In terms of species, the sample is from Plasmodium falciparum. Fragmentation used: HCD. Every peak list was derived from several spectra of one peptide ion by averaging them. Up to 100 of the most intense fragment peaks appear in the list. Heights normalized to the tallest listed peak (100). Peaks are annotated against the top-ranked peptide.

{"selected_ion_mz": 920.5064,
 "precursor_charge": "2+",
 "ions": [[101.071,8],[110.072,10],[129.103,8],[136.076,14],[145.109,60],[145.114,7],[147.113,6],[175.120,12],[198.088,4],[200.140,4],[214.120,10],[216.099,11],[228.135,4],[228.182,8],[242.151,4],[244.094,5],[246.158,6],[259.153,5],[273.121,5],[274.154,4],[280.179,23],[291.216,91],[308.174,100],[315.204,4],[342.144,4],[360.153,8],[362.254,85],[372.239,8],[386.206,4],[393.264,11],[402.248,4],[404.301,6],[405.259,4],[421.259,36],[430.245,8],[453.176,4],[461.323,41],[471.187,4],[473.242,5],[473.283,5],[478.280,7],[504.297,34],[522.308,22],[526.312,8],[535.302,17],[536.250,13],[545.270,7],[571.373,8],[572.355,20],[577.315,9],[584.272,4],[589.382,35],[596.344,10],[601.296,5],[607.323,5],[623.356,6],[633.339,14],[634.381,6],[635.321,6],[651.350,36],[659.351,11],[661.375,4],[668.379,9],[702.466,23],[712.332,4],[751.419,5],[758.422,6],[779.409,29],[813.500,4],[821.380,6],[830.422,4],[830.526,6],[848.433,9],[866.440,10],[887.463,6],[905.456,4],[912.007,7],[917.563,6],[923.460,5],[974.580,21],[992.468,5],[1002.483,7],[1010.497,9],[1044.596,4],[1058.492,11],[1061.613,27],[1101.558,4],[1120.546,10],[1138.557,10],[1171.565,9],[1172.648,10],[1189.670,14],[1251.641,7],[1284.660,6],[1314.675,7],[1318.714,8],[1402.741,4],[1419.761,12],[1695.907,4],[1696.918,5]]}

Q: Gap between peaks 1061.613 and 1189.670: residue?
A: The distance between the peaks is 128.057, which fits the residue mass of glutamine (Q), 128.059.

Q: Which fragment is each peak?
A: 101.071 [Imm-Q], 136.076 [Imm-Y], 145.109 [cleaved tag], 198.088 [int. QS-H2O], 200.140 [int. QV-CO], 216.099 [int. QS], 228.135 [int. QV], 242.151 [int. QI], 273.121 [int. QSG], 280.179 [a(1)+], 291.216 [y(1)+], 308.174 [b(1)+], 360.153 [int. QSGS], 362.254 [y(2)+], 386.206 [int. GSQI], 393.264 [a(2)+], 421.259 [b(2)+], 461.323 [y(3)+], 504.297 [b(3)-H2O+], 522.308 [b(3)+], 571.373 [y(4)-H2O+], 572.355 [y(4)-NH3+], 589.382 [y(4)+], 623.356 [a(4)+], 633.339 [b(4)-H2O+], 651.350 [b(4)+], 702.466 [y(5)+], 751.419 [a(5)+], 779.409 [b(5)+], 813.500 [y(6)-NH3+], 830.526 [y(6)+], 848.433 [b(6)-H2O+], 866.440 [b(6)+], 905.456 [b(7)-H2O+], 917.563 [y(7)+], 923.460 [b(7)+], 974.580 [y(8)+], 1010.497 [b(8)+], 1061.613 [y(9)+], 1120.546 [b(9)-H2O+], 1138.557 [b(9)+], 1172.648 [y(10)-NH3+], 1189.670 [y(10)+], 1251.641 [b(10)+], 1318.714 [y(11)+], 1402.741 [y(12)-NH3+], 1419.761 [y(12)+]

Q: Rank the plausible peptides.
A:
* (itraq4)-YITEQSGSQIQVAK(itraq4) 99%

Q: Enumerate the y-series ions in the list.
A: y1, y2, y3, y4, y5, y6, y7, y8, y9, y10, y11 and y12.

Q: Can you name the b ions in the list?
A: b1, b2, b3, b4, b5, b6, b7, b8, b9 and b10.

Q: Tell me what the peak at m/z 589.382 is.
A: At m/z 589.382: y(4)+, corresponding to the last 4 residues (QVAK), charge 1+.